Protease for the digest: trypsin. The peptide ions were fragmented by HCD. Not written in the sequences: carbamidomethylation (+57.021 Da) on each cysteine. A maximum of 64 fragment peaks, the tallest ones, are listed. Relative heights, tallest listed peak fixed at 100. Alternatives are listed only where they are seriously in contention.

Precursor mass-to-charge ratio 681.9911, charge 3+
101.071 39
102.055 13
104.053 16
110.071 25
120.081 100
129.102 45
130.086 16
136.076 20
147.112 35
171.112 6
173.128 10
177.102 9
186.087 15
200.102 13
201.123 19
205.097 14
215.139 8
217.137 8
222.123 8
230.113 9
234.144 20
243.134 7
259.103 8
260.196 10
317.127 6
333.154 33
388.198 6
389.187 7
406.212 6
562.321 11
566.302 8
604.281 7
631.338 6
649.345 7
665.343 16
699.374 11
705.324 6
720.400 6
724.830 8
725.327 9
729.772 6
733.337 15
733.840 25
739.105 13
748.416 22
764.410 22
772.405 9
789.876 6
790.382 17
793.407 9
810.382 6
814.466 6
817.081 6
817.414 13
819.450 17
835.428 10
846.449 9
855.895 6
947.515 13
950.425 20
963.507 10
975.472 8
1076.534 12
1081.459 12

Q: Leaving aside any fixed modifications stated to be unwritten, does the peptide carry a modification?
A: Yes. Modification(s): oxidation on M9.

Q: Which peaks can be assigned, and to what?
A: y1 +K = 147.112 | y3 +QM = 406.212 | y8 = 950.425 | b3++ +MRI = 201.123 | b5 +FT = 649.345 | b6 +V = 748.416 | b7 +A = 819.450 | b8 +Q = 947.515 | y1-H2O = 129.102 | y1-NH3 = 130.086 | y3-H2O = 388.198 | y3-NH3 = 389.187 | b5-H2O = 631.338 | b9-H2O = 1076.534 | immonium Q = 101.071 | immonium M = 104.053 | immonium F = 120.081

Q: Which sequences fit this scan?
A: MRIFTVAQM[Oxidation]DDNSIQMK
Conf.: 95%

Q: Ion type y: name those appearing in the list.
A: y1, y3 and y8.

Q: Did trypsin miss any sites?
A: 1 left uncut: after R2.

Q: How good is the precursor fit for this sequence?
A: The calculated m/z comes out at 681.9935, for an error of -3.6 ppm.

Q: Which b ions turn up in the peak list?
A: b3, b5, b6, b7 and b8.